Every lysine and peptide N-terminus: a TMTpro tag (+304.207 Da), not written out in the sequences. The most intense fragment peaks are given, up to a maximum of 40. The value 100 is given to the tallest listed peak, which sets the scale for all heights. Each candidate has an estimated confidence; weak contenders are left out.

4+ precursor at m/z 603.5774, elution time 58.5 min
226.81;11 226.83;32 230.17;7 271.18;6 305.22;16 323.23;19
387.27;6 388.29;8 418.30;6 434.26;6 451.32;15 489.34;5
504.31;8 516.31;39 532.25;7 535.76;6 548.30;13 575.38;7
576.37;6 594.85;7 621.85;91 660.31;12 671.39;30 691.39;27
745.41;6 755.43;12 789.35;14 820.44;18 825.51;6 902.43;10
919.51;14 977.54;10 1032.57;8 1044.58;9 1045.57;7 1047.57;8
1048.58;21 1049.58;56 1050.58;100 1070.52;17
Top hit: ENFKDVPAIEQNAGDR (prob. 99%)
PTMs: only the fixed ones; Calculated monoisotopic mass: 2410.2738 Da; Explained intensity: 33%; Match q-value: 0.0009; Species: Bdellovibrio bacteriovorus; Residues the ladder does not order: F3-D5, P7-A8, N12-R16
Assignments: 305.22: intact tag, 434.26: b1, 532.25: y5, 535.76: y10++, 548.30: b2, 621.85: b5++, 660.31: y6, 671.39: b6++, 755.43: b8++, 789.35: y7, 902.43: y8, 1070.52: y10
Likely also present: SAIDEVIR, charge 2, m/z 603.85; its peaks: 387.27: y3, 516.31: y4, 576.37: b3, 691.39: b4, 820.44: b5, 919.51: b6

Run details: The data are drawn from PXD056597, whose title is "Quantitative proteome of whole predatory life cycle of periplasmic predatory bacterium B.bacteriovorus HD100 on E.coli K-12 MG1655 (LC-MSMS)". This sample is of Bdellovibrio bacteriovorus HD100 origin. Experimental condition: strain: HD100 and K-12 MG1655; material: cell pellet; genotype: wild type; medium: Ca/HEPES buffer. Enzyme: trypsin. Spectra were acquired on Orbitrap Fusion Lumos.